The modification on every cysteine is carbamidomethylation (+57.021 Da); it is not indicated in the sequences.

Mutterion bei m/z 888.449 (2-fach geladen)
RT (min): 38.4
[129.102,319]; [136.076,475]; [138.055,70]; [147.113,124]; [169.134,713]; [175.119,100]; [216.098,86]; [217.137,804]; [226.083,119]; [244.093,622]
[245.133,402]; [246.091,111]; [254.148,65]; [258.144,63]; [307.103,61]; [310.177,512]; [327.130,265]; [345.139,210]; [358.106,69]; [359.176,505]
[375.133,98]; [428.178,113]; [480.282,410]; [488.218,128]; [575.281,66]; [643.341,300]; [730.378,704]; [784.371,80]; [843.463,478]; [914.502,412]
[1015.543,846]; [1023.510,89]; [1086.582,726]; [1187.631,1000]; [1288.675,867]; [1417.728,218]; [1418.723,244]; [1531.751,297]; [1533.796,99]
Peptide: LMNETTATALSYGIYK
Match confidence: 99%
Other candidates: n/a
Modifications: none | Calculated monoisotopic mass: 1774.8811 Da | Bonds covered: 13 of 15 | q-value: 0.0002 | Stretches of unproven order: L1-M2, G13-I14
What each peak is:
[129.102,319] y1-H2O; [136.076,475] imm. Y; [138.055,70] ?; [147.113,124] y1; [169.134,713] ?; [175.119,100] ?; [216.098,86] int(NE-CO); [217.137,804] a2; [226.083,119] int(NE-H2O); [244.093,622] int(NE)
[245.133,402] b2; [246.091,111] int(MN); [254.148,65] ?; [258.144,63] ?; [307.103,61] ?; [310.177,512] y2; [327.130,265] int(NET-H2O); [345.139,210] int(NET); [358.106,69] ?; [359.176,505] b3
[375.133,98] int(MNE); [428.178,113] ?; [480.282,410] y4; [488.218,128] b4; [575.281,66] ?; [643.341,300] y5; [730.378,704] y6; [784.371,80] ?; [843.463,478] y7; [914.502,412] y8
[1015.543,846] y9; [1023.510,89] ?; [1086.582,726] y10; [1187.631,1000] y11; [1288.675,867] y12; [1417.728,218] y13; [1418.723,244] y13 iso1; [1531.751,297] y14; [1533.796,99] ?

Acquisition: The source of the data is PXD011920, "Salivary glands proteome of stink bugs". Sample conditions: material: salivary glands (mature females); extract: soluble protein, trypsin digest. The peptides come from proteins digested with trypsin. These spectra were measured on Q Exactive Plus.